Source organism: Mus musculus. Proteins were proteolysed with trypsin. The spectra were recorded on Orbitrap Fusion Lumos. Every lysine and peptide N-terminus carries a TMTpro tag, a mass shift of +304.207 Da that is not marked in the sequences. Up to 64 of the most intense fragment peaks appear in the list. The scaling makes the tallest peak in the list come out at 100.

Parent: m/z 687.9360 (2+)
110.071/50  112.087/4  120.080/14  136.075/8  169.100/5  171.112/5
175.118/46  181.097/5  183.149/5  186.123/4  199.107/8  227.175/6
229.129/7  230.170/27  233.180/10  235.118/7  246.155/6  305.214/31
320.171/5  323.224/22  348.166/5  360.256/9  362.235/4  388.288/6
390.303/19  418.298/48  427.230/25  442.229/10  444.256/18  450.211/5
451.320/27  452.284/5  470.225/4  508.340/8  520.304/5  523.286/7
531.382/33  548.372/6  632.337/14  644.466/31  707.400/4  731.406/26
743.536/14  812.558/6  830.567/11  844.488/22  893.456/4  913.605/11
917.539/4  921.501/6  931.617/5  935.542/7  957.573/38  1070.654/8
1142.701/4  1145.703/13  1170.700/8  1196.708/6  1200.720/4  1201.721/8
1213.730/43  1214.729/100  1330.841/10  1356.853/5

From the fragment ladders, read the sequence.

With m/z 687.9360 and charge 2+, the precursor has a neutral mass of 1373.857 Da.

y ladder as read from the C-terminus, with water plus a proton (19.018) as the base:
y1 175.118: +156.100 = R
y2 246.155: +71.037 = A
y4 444.256: +198.101 = a gap consistent with P + T
y6 632.337: +188.081 = a gap consistent with G + M, or S + T
y7 731.406: +99.069 = V
y8 844.488: +113.082 = L/I
y9 957.573: +113.085 = L/I
From the final y ion to the whole peptide (MH+): 417.29 = L/I with the terminal +304.21

b fragments, read from the N-terminus, starting with one proton (1.007):
b1 418.298: +417.291 = L/I with the terminal +304.21
b2 531.382: +113.084 = L/I
b3 644.466: +113.084 = L/I
b4 743.536: +99.070 = V
b5 830.567: +87.031 = S
b6 931.617: +101.050 = T

These singly charged ions give only part of the sequence: LLLVST[198.101 Da]AR. I and L are not distinguished.

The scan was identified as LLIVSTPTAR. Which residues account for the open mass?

- PT: calculated 198.100, observed 198.101
Peptide mass: 1373.857 Da (calculated).

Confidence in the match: firm, 99%
Peaks accounted for:
175.12 → y1
246.16 → y2
444.26 → y4
632.34 → y6
731.41 → y7
844.49 → y8
957.57 → y9
418.30 → b1
531.38 → b2
644.47 → b3
743.54 → b4
830.57 → b5
931.62 → b6
229.13 → y2-NH3
427.23 → y4-NH3
812.56 → b5-H2O
913.61 → b6-H2O
390.30 → a1
171.11 → internal TP-CO
181.10 → internal TP-H2O
199.11 → internal TP
227.18 → internal LI
112.09 → immonium R-NH3
305.21 → cleaved tag